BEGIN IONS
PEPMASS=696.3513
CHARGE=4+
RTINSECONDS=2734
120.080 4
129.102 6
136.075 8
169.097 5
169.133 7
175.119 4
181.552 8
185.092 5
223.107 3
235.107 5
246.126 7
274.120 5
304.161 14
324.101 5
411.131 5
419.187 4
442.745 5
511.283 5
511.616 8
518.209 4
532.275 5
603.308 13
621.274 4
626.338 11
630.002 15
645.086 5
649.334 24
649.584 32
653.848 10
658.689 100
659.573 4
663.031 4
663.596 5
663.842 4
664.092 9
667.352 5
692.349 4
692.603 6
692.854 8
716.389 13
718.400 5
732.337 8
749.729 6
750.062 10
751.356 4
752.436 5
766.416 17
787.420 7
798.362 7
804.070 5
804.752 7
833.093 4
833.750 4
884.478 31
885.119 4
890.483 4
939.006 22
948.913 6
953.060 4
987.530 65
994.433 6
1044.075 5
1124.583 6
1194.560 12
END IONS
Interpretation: MGPSYC(cam)LPPTFPKASVPREPGGPSPR
Estimated confidence: 0.90
Could also be: none
Modified residues: carbamidomethylation on C6; Elemental formula: C124H192N34O35S2; Theoretical neutral mass: 2781.3731 Da; Cleavages seen: 11 of 25; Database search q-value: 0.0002; Protein match: Phosphoribosylformylglycinamidine synthase (PFAS, O15067); Protein positions: 1039-1064; Organism: Homo sapiens; Precursor neutral mass: 2781.376 Da
Fragment ions: imm(F) at 120.080, imm(Y) at 136.075, y1+ at 175.119, internal PS at 185.092, internal C(cam)L-CO at 246.126, internal C(cam)L at 274.120, internal YC(cam) at 324.101, internal SYC(cam) at 411.131, y15+++ at 511.283, y15+++ 13C at 511.616, b5-H2O+ at 518.209, internal PSYC(cam)L at 621.274, y18+++ at 626.338, y24++++ at 649.334, y24++++ 13C at 649.584, y13++ at 653.848, y19+++ at 658.689, y7+ at 667.352, y21+++ at 749.729, y21+++ 13C at 750.062, y15++ at 766.416, y23+++ at 833.093, y17++ at 890.483, y18++ at 939.006, y19++ at 987.530, y20++ at 1044.075

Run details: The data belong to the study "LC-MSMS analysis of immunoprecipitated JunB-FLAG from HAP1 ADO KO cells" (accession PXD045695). Species of origin: Homo sapiens. Experimental condition: strain: HAP1; material: cells; genotype: ADO knockout, transfected with JUNB-FLAG plasmid; health: chronic myelogenous leukemia derived cell line; treatment: non-targeting control siRNA; dose: 25 nM siRNA; medium: IMDM; extract: JUNB-FLAG immunoprecipitation (Flag-Trap), Arg-C digest. Fragmentation: HCD; instrument: Orbitrap Eclipse.